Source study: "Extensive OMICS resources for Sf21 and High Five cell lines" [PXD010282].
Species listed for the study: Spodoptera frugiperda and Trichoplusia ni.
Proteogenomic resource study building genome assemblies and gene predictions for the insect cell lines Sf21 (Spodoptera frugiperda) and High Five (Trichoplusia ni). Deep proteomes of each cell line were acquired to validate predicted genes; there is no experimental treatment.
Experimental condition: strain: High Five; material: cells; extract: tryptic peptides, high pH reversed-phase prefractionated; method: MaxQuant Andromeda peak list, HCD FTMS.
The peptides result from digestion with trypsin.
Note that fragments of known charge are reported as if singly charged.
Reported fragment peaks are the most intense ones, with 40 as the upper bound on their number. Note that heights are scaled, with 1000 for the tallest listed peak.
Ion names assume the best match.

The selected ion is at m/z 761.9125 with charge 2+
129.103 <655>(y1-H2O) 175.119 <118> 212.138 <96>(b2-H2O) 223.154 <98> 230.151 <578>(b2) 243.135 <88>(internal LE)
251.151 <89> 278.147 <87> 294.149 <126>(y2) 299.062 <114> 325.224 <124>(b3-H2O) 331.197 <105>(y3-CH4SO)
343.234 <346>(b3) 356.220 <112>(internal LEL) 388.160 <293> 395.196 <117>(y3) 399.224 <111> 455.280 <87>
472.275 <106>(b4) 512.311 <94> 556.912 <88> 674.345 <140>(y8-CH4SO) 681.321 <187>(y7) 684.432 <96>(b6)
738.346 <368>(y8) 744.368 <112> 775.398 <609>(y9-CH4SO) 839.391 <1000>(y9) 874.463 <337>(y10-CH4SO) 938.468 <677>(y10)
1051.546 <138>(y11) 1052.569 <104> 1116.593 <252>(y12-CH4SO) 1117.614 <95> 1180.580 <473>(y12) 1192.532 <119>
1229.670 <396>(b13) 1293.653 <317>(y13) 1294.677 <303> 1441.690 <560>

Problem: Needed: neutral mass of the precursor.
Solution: Using (m/z − 1.00728) × 2, the mass is 1521.810 Da.

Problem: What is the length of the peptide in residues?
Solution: Length: 15 residues.

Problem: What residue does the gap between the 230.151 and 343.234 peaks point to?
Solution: Subtraction gives 113.083, which matches the residue mass of leucine or isoleucine (L/I) (113.084).

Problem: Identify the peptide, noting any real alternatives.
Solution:
1. TKLELVTGGSAATM(ox)K [99%]

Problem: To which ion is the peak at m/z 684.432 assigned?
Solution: The signal at m/z 684.432 corresponds to b6, namely the first 6 residues (TKLELV), charge 1+.

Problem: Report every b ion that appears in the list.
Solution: b2, b3, b4, b6 and b13.

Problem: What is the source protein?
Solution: Tubulin-folding cofactor B (LOC118276165, A0A9R0F7L4, Spodoptera frugiperda), residues 42 to 56 (other genes whose proteins hold it: 2).

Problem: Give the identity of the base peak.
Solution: The peak at m/z 839.391 is y9: the last 9 residues (TGGSAATMK), charge 1+.